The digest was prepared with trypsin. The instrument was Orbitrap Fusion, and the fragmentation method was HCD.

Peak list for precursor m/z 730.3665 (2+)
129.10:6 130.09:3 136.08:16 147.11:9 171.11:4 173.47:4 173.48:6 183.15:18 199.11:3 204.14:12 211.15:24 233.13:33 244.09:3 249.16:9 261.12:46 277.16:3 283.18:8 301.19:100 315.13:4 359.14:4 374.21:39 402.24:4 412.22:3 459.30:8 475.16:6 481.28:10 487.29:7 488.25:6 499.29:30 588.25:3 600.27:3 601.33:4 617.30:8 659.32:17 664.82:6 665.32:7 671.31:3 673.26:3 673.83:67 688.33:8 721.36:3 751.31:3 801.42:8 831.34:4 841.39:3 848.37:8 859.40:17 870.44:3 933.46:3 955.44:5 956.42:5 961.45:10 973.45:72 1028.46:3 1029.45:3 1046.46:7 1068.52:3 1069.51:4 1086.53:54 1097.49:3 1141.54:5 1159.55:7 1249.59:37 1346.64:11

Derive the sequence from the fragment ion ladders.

Since the precursor at m/z 730.3665 has charge 2+, its neutral mass is 1458.718 Da.

Start at 19.018 (water plus a proton) and follow the y series from the C-terminus:
y1 147.11: +128.09 = K
y2 204.14: +57.03 = G
y3 301.19: +97.05 = P
y4 402.24: +101.05 = T
y5 499.29: +97.05 = P
y6 659.32: +160.03 = C(+57.02)
y8 859.40: +200.08 = a gap that may be A + E (this step gives no order)
y9 973.45: +114.05 = N
y10 1086.53: +113.08 = L/I
y11 1249.59: +163.06 = Y
y12 1346.64: +97.05 = P
Last y ion to whole peptide (MH+): 113.09 = L/I

We read the b series from the N-terminus, starting from a proton (1.007):
b2 211.15: +210.14 = a gap that may be L/I + P (this step gives no order)
b3 374.21: +163.06 = Y
b4 487.29: +113.08 = L/I
b5 601.33: +114.04 = N
b7 801.42: +200.09 = a gap that may be A + E (this step gives no order)
b8 961.45: +160.03 = C(+57.02)
b10 1159.55: +198.10 = a gap that may be P + T (this step gives no order)
How far from the last b ion to MH+ minus water? 282.17 = a gap that this step does not resolve

From these steps alone: LPYLN<200.09>C(+57.02)PTPGK. Leu and Ile weigh the same, so both are written L.

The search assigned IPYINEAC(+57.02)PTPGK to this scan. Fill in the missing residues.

200.09 = EA (calculated 200.080)
Calculated mass 1458.718 Da; observed 1458.718 Da.

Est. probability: 0.99
Ions assigned: 301.19 -> y3, 973.45 -> y9, 673.83 -> y12++, 1086.53 -> y10, 261.12 -> PY internal, 374.21 -> b3, 1249.59 -> y11, 233.13 -> PY-CO internal, 499.29 -> y5, 211.15 -> b2, 183.15 -> a2, 859.40 -> y8, 659.32 -> y6, 136.08 -> Y immonium, 204.14 -> y2, 1346.64 -> y12, 961.45 -> b8, 481.28 -> y5-H2O, 249.16 -> YI-CO internal, 147.11 -> y1, 283.18 -> y3-H2O, 617.30 -> PYINE internal, 688.33 -> PYINEA internal, 801.42 -> b7, 459.30 -> a4, 1159.55 -> b10, 665.32 -> y12-NH3++, 487.29 -> b4, 488.25 -> PYIN internal, 475.16 -> NEAC(+57.02) internal, 129.10 -> y1-H2O, 664.82 -> y12-H2O++, 955.44 -> y9-H2O, 956.42 -> y9-NH3, 1141.54 -> b10-H2O, 402.24 -> y4, 1069.51 -> y10-NH3, 359.14 -> C(+57.02)PT internal, 315.13 -> NEA internal, 601.33 -> b5, 171.11 -> PT-CO internal, 1068.52 -> y10-H2O, 130.09 -> y1-NH3, 244.09 -> NE internal, 721.36 -> p-H2O++, 841.39 -> y8-H2O, 277.16 -> YI internal, 199.11 -> PT internal, 933.46 -> a8